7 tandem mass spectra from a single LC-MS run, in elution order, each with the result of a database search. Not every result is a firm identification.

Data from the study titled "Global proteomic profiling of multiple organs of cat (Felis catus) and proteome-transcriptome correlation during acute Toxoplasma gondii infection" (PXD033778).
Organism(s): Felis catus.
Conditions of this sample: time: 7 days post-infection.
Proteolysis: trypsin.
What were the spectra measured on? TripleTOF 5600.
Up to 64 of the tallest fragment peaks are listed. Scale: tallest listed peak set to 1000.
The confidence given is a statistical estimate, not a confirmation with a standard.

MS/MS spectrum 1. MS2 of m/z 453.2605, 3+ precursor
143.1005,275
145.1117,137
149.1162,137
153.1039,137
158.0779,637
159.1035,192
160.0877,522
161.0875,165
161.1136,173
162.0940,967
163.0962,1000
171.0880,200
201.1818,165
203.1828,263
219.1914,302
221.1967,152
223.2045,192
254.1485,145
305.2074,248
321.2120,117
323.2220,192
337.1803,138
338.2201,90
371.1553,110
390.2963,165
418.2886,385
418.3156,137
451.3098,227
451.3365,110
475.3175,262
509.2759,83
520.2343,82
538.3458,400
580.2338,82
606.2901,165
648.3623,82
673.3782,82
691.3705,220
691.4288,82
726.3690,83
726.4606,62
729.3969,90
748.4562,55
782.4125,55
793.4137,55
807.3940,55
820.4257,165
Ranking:
- [iTRAQ8plex]-LGTDESK[iTRAQ8plex] [likely]
Labelled peaks:
143.1005,275 <none>
145.1117,137 <none>
149.1162,137 <none>
153.1039,137 <none>
158.0779,637 <none>
159.1035,192 <none>
160.0877,522 <none>
161.0875,165 <none>
161.1136,173 <none>
162.0940,967 <none>
163.0962,1000 <none>
171.0880,200 <none>
201.1818,165 <none>
203.1828,263 <none>
219.1914,302 <none>
221.1967,152 <none>
223.2045,192 <none>
254.1485,145 <none>
305.2074,248 <tag ion>
321.2120,117 <none>
323.2220,192 <none>
337.1803,138 <none>
338.2201,90 <none>
371.1553,110 <none>
390.2963,165 <a1>
418.2886,385 <b1>
418.3156,137 <none>
451.3098,227 <y1>
451.3365,110 <none>
475.3175,262 <b2>
509.2759,83 <none>
520.2343,82 <none>
538.3458,400 <y2>
580.2338,82 <none>
606.2901,165 <none>
648.3623,82 <none>
673.3782,82 <b4-H2O>
691.3705,220 <none>
691.4288,82 <none>
726.3690,83 <none>
726.4606,62 <none>
729.3969,90 <none>
748.4562,55 <none>
782.4125,55 <y4>
793.4137,55 <none>
807.3940,55 <none>
820.4257,165 <b5>

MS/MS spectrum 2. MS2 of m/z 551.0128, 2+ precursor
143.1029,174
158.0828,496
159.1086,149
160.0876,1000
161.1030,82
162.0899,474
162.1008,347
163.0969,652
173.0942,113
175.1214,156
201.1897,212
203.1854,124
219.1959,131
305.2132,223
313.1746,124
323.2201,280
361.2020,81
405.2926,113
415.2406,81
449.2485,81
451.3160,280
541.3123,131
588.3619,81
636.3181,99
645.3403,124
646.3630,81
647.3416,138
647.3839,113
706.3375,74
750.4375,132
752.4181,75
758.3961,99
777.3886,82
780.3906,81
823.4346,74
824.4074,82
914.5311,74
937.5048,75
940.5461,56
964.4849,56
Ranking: unknown

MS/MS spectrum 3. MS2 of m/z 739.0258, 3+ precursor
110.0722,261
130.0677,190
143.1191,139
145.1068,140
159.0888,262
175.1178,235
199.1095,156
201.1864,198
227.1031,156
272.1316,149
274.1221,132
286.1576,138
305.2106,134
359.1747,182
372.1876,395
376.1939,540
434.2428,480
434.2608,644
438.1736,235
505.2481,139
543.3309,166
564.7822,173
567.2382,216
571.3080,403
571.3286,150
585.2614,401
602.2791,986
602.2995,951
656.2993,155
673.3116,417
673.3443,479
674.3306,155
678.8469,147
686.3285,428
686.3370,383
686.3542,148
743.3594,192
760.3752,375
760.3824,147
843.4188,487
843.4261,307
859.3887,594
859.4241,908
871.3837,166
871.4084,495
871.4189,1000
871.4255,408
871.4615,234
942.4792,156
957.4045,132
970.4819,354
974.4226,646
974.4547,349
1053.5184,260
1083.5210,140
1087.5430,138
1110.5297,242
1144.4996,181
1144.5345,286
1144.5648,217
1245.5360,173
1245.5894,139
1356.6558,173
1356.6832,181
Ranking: no peptide assigned

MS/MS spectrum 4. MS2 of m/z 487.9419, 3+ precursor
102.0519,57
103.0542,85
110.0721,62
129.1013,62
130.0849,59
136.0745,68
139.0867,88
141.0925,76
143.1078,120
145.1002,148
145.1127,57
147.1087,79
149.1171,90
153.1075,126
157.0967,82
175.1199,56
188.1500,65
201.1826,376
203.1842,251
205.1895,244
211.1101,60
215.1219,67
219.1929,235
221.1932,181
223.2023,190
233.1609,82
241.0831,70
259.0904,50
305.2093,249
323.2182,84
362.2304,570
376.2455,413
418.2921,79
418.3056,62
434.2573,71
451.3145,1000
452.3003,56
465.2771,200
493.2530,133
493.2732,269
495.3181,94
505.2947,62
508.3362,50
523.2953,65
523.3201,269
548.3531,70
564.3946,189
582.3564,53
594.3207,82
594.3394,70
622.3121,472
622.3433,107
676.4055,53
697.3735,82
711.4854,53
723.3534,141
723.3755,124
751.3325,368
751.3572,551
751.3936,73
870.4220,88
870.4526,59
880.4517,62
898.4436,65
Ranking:
- [iTRAQ8plex]-GMEEFLK[iTRAQ8plex] [very likely]
Calculated monoisotopic mass: 1460.8159 Da
Intensity explained: 39%
Cleavages seen: 6 of 6
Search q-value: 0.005
Protein's organism: Felis catus
Labelled peaks:
102.0519,57 <none>
103.0542,85 <none>
110.0721,62 <none>
129.1013,62 <none>
130.0849,59 <none>
136.0745,68 <none>
139.0867,88 <none>
141.0925,76 <none>
143.1078,120 <none>
145.1002,148 <none>
145.1127,57 <none>
147.1087,79 <none>
149.1171,90 <none>
153.1075,126 <none>
157.0967,82 <none>
175.1199,56 <none>
188.1500,65 <none>
201.1826,376 <none>
203.1842,251 <none>
205.1895,244 <none>
211.1101,60 <none>
215.1219,67 <none>
219.1929,235 <none>
221.1932,181 <none>
223.2023,190 <none>
233.1609,82 <none>
241.0831,70 <none>
259.0904,50 <none>
305.2093,249 <tag ion>
323.2182,84 <none>
362.2304,570 <b1>
376.2455,413 <none>
418.2921,79 <none>
418.3056,62 <none>
434.2573,71 <none>
451.3145,1000 <y1>
452.3003,56 <none>
465.2771,200 <a2>
493.2530,133 <none>
493.2732,269 <b2>
495.3181,94 <none>
505.2947,62 <none>
508.3362,50 <none>
523.2953,65 <none>
523.3201,269 <none>
548.3531,70 <none>
564.3946,189 <y2>
582.3564,53 <none>
594.3207,82 <a3>
594.3394,70 <none>
622.3121,472 <b3>
622.3433,107 <none>
676.4055,53 <none>
697.3735,82 <none>
711.4854,53 <none>
723.3534,141 <none>
723.3755,124 <none>
751.3325,368 <none>
751.3572,551 <b4>
751.3936,73 <none>
870.4220,88 <a5>
870.4526,59 <none>
880.4517,62 <none>
898.4436,65 <b5>

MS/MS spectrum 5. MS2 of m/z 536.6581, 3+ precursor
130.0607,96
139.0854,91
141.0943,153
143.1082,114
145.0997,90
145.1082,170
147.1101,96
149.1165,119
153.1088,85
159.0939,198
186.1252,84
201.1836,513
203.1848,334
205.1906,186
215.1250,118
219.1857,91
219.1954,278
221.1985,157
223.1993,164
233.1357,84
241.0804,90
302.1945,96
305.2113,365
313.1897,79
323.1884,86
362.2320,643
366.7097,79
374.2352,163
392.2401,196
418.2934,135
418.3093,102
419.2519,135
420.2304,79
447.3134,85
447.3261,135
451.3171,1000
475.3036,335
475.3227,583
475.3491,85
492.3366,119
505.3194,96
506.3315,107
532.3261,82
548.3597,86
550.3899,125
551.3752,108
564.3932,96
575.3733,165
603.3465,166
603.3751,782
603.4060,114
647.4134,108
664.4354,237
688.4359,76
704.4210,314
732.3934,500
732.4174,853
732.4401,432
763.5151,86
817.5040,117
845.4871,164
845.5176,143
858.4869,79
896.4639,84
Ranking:
- [iTRAQ8plex]-GLQELVNVK[iTRAQ8plex] [very likely]
Calculated monoisotopic mass: 1606.9868 Da
Intensity explained: 43%
Cleavages seen: 8 of 8
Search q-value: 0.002
Protein's organism: Felis catus
Labelled peaks:
130.0607,96 <none>
139.0854,91 <none>
141.0943,153 <none>
143.1082,114 <none>
145.0997,90 <none>
145.1082,170 <none>
147.1101,96 <none>
149.1165,119 <none>
153.1088,85 <none>
159.0939,198 <none>
186.1252,84 <none>
201.1836,513 <none>
203.1848,334 <none>
205.1906,186 <none>
215.1250,118 <none>
219.1857,91 <none>
219.1954,278 <none>
221.1985,157 <none>
223.1993,164 <none>
233.1357,84 <none>
241.0804,90 <none>
302.1945,96 <none>
305.2113,365 <tag ion>
313.1897,79 <int. VNV>
323.1884,86 <none>
362.2320,643 <b1>
366.7097,79 <none>
374.2352,163 <none>
392.2401,196 <none>
418.2934,135 <none>
418.3093,102 <none>
419.2519,135 <none>
420.2304,79 <none>
447.3134,85 <none>
447.3261,135 <a2>
451.3171,1000 <y1>
475.3036,335 <none>
475.3227,583 <b2>
475.3491,85 <none>
492.3366,119 <none>
505.3194,96 <none>
506.3315,107 <none>
532.3261,82 <none>
548.3597,86 <none>
550.3899,125 <y2>
551.3752,108 <none>
564.3932,96 <none>
575.3733,165 <a3>
603.3465,166 <none>
603.3751,782 <b3>
603.4060,114 <none>
647.4134,108 <y3-NH3>
664.4354,237 <y3>
688.4359,76 <none>
704.4210,314 <a4>
732.3934,500 <none>
732.4174,853 <b4>
732.4401,432 <none>
763.5151,86 <none>
817.5040,117 <none>
845.4871,164 <none>
845.5176,143 <b5>
858.4869,79 <none>
896.4639,84 <none>

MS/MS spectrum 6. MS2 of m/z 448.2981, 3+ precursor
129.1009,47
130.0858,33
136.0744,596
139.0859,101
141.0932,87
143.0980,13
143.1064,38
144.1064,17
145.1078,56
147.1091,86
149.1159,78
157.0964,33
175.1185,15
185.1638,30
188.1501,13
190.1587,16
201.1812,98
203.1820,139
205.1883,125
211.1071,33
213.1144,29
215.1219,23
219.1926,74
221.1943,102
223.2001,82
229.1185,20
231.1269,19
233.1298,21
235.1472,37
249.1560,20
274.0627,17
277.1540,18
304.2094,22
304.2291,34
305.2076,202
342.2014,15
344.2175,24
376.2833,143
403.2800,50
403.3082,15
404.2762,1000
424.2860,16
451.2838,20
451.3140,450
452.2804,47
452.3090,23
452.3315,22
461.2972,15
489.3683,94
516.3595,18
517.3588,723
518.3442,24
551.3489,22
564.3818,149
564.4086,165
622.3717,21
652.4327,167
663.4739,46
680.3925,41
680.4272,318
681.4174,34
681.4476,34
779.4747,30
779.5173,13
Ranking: none found

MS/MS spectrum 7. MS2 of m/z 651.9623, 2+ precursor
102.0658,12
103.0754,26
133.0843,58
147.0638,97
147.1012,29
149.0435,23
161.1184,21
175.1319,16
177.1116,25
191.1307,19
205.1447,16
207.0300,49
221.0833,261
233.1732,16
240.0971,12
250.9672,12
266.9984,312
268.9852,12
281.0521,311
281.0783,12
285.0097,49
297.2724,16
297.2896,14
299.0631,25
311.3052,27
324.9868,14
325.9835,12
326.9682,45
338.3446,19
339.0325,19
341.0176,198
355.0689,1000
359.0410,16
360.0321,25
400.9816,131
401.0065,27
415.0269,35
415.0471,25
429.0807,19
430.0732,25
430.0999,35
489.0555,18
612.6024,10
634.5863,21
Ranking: unknown